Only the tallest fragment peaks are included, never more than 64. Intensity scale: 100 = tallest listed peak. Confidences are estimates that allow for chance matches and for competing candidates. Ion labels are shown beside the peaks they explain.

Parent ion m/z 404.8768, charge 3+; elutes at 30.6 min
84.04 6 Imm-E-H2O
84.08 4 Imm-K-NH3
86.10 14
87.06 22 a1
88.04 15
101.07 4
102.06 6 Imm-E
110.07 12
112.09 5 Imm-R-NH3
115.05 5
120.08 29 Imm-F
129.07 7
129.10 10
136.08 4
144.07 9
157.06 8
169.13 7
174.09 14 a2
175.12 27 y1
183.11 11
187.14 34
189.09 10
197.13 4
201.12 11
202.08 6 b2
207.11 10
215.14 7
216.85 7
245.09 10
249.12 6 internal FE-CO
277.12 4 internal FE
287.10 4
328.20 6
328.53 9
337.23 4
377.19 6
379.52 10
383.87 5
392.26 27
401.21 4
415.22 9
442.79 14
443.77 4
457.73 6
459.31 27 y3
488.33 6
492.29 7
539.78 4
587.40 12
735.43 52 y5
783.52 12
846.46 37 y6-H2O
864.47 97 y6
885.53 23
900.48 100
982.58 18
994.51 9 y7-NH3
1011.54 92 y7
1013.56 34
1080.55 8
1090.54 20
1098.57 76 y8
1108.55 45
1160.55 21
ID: NSFEFEKRR 99%
Mods: none; Elemental formula: C53H81N17O16; Precursor mass error: +3.2 ppm; Explained intensity: 46%; Cleavages seen: 6 of 8; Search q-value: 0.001; Protein match: Probable ribosome biogenesis protein RLP24 (RSL24D1, Q9UHA3); Protein positions: 67-75; Protein's organism: Homo sapiens; Measured neutral mass: 1211.609 Da; Order not shown by the fragments: F5-E6, K7-R8

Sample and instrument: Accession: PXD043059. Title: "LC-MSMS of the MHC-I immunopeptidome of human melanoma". The origin of the sample is Homo sapiens. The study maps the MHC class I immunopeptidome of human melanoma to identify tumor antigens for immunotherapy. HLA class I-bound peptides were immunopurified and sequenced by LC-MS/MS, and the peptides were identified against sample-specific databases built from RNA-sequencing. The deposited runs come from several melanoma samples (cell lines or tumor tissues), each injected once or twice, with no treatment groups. Recorded for this sample: extract: MHC class I immunoprecipitated peptides. Keep in mind that nobody digested this sample with a protease before measuring it. Acquisition instrument: orbitrap.